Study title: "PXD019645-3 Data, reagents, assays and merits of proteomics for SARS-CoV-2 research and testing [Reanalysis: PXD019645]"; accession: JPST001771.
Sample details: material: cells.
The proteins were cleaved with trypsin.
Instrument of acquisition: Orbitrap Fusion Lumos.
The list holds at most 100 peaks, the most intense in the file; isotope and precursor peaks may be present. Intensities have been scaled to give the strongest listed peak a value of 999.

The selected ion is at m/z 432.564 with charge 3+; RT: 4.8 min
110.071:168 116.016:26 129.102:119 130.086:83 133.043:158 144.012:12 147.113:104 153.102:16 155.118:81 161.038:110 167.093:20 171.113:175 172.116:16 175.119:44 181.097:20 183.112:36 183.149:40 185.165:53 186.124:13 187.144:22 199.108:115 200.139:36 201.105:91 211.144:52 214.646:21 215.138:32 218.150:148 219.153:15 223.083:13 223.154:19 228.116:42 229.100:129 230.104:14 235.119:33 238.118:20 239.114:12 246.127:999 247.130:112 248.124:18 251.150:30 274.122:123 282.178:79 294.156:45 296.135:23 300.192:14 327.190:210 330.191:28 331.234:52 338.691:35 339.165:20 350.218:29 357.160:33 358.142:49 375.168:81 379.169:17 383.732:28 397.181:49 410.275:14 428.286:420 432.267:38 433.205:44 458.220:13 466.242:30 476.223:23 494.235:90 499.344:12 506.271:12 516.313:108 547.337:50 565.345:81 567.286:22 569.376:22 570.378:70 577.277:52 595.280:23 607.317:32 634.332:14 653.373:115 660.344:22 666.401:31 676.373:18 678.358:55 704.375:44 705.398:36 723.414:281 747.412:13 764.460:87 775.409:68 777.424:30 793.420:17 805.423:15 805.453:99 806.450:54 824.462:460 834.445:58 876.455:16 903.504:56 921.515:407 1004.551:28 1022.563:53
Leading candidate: C[Carbamidomethyl]ITPTGTHPLAK
Estimated confidence: near certain
Modified residues: carbamidomethylation on C1 | Share of listed intensity explained: 64% | Observed mass: 1294.670 Da | Residues whose order the peaks leave open: C1-I2, G6-T7
Fragment assignments:
110.071  immonium H
129.102  y1-H2O
130.086  y1-NH3
133.043  a1
147.113  y1
171.113  internal TP-CO
172.116  internal TP-CO iso1
181.097  internal TP-H2O
183.149  internal PL-CO
187.144  internal IT-CO
199.108  internal TP
200.139  y2-H2O
211.144  internal PL
214.646  y4++
215.138  internal IT
218.150  y2
219.153  y2 iso1
235.119  internal HP
239.114  internal TH
246.127  a2
247.130  a2 iso1
274.122  b2
296.135  internal GTH
331.234  y3
357.160  b3-H2O
375.168  b3
397.181  internal TGTH
410.275  y4-H2O
428.286  y4
494.235  internal PTGTH
565.345  y5
705.398  y7-H2O
723.414  y7
824.462  y8
903.504  y9-H2O
921.515  y9
1004.551  y10-H2O
1022.563  y10